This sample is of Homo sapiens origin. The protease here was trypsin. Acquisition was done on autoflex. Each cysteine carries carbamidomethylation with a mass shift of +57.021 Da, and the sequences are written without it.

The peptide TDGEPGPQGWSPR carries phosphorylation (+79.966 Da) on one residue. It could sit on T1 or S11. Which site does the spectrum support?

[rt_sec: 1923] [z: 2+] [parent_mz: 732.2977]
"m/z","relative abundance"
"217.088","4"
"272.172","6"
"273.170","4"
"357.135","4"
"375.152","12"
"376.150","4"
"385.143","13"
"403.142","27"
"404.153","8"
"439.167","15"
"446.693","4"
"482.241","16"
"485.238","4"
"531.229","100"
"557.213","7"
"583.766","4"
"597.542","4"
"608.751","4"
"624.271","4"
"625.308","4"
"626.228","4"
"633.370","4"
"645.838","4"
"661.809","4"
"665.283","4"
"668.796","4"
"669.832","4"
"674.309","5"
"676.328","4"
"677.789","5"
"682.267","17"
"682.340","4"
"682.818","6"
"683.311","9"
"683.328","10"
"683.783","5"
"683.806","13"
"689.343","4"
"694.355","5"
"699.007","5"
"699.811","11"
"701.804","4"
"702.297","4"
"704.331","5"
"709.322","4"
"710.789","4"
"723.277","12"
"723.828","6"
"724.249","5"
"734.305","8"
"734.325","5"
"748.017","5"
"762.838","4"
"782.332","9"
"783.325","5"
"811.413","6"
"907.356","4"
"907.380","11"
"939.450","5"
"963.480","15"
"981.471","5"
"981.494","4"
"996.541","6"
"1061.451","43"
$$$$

The modification resides on S11; written in full, TDGEPGPQGWS[+79.9663]PR. The observation of b_4 at 403.142, y_9++ at 531.229 and y_9 at 1061.451 is consistent with S11 and inconsistent with T1.

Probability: 0.99
Matched peaks: [(272.172, "y_2"), (375.152, "a_4"), (385.143, "b_4-H2O"), (403.142, "b_4"), (439.167, "y_3"), (482.241, "y_9-H3PO4++"), (531.229, "y_9++"), (557.213, "b_6"), (624.271, "y_11++"), (682.267, "y_5"), (683.311, "precursor-H3PO4++"), (683.806, "precursor-H3PO4++ isotope"), (782.332, "b_8"), (907.380, "y_7"), (963.480, "y_9-H3PO4"), (1061.451, "y_9")]